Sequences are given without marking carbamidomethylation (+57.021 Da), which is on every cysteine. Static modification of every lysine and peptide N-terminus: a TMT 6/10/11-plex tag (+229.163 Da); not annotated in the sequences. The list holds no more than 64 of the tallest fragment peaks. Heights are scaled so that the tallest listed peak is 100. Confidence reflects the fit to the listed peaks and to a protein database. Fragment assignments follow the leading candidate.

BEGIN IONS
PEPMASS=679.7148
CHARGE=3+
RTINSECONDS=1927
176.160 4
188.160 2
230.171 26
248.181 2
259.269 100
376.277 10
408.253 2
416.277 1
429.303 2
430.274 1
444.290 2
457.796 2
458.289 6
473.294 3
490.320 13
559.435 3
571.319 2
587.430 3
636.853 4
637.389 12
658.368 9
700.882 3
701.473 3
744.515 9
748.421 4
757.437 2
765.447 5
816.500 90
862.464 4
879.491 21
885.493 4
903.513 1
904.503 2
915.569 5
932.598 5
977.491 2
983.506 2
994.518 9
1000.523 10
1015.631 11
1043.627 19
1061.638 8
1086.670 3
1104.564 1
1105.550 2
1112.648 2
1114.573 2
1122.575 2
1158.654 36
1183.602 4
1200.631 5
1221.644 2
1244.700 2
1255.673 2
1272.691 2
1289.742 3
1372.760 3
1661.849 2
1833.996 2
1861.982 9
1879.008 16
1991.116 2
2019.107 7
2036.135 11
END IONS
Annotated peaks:
376.277 → y1 +K
490.320 → y2 +N
637.389 → y3 +F
765.447 → y4 +Q
879.491 → y5 +N
994.518 → y6 +N(deam)
1122.575 → y7 +Q
1221.644 → y8 +V
587.430 → b1 +K
701.473 → b2 +N
816.500 → b3 +D
915.569 → b4 +V
458.289 → b4(2+)
1043.627 → b5 +Q
1158.654 → b6 +N(deam)
1272.691 → b7 +N
636.853 → b7(2+)
700.882 → b8(2+) +Q
473.294 → y2-NH3
748.421 → y4-NH3
862.464 → y5-NH3
977.491 → y6-NH3
1105.550 → y7-NH3
571.319 → b6-NH3(2+)
1255.673 → b7-NH3
559.435 → a1
1015.631 → a5
1244.700 → a7
230.171 → intact tag
Leading candidate: KNDVQN(deam)NQFNK
Confidence: secure, 99%
Next best: none close
Elemental formula: C80[13C]12H148N21[15N]3O27
Share of listed intensity explained: 56%
Backbone bonds with an ion: 10 of 10
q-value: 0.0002
Organism: Bacillus subtilis
Measured neutral mass: 2036.123 Da
Order not fixed by the main ion series: none

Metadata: organism=Bacillus subtilis PY79. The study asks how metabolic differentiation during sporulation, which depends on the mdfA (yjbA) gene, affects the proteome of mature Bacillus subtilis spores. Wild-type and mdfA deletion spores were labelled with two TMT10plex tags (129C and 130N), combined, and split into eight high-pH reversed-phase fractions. The sample: strain: PY79; material: mature spores; extract: high pH reversed-phase peptide fraction; fraction: 4. Protein cleavage by trypsin. The data come from Orbitrap Fusion.